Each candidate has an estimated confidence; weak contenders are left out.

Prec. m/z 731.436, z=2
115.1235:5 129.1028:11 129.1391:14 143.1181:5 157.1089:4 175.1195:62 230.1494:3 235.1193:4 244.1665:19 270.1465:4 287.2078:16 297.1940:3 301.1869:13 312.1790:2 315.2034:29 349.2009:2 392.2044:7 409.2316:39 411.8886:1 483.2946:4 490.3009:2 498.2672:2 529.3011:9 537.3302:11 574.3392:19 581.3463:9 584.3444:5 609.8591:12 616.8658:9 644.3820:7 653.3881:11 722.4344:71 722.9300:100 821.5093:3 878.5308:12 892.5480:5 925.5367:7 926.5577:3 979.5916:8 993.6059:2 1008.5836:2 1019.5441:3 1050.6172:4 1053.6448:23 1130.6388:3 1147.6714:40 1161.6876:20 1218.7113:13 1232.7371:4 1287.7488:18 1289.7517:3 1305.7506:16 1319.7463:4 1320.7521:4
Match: (me2)-KSAPATGGVKKPHR, 80%; else K(me2)SAPATGGVKKPHR, 10%
Observed mass: 1460.857 Da
Peak labels (best match): y1 at 175.12 | y2 at 312.18 | y3 at 409.23 | y4 at 537.33 | y7 at 821.51 | y8 at 878.53 | y9 at 979.59 | y9^2 at 490.30 | y10 at 1050.62 | y11 at 1147.67 | y11^2 at 574.34 | y12 at 1218.71 | y12^2 at 609.86 | y13 at 1305.75 | b2 at 244.17 | b3 at 315.20 | b5 at 483.29 | b6 at 584.34 | b11 at 1053.64 | b13 at 1287.75 | b13^2 at 644.38 | y1-H2O at 157.11 | y3-NH3 at 392.20 | y11-NH3 at 1130.64 | b3-H2O at 297.19 | a1 at 129.14 | a3 at 287.21 | prec-H2O^2 at 722.43 | prec-NH3^2 at 722.93 | int. PH at 235.12 | int. PAT at 270.15

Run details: The specimen is from Mus musculus. Recorded for this sample: material: nuclear extract; extract: GFP-trap immunoprecipitate. Digestion enzyme: trypsin. Mass spectrometer: Q Exactive HF-X. Fragmentation method: HCD.